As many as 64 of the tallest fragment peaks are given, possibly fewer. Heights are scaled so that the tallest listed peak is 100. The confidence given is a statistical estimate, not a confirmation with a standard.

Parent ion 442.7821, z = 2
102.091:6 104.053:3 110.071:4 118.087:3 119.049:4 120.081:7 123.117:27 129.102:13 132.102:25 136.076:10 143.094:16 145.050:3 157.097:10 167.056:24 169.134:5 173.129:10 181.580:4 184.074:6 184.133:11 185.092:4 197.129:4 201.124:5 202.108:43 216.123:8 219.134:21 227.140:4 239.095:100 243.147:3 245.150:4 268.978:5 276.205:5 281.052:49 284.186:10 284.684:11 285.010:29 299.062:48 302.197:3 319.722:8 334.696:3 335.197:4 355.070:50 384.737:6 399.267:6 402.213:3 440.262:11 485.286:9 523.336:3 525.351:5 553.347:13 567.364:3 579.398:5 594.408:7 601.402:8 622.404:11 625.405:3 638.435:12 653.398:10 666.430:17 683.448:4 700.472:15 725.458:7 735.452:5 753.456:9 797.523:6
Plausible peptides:
- SPVRLLSL [98%]
Modifications: none
Molecular formula: C40H73N11O11
Precursor error: +0.6 ppm
Explained intensity: 22%
Bond coverage: 7 of 7
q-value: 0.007
Protein's organism: Homo sapiens
Precursor neutral mass: 883.550 Da
Residues whose order the peaks leave open: none
Assigned peaks: 132.102 [y1] | 157.097 [a2] | 185.092 [b2] | 201.124 [y2-H2O] | 219.134 [y2] | 399.267 [y7^2+] | 440.262 [b4] | 525.351 [a5] | 553.347 [b5] | 601.402 [y5] | 638.435 [a6] | 666.430 [b6] | 683.448 [y6-NH3] | 700.472 [y6] | 735.452 [b7-H2O] | 753.456 [b7] | 797.523 [y7]

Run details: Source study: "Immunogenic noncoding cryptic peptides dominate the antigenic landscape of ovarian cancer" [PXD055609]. Species sampled: Homo sapiens. No digest: the peptides were measured without adding a protease. Fragmentation: HCD; instrument: Orbitrap Eclipse.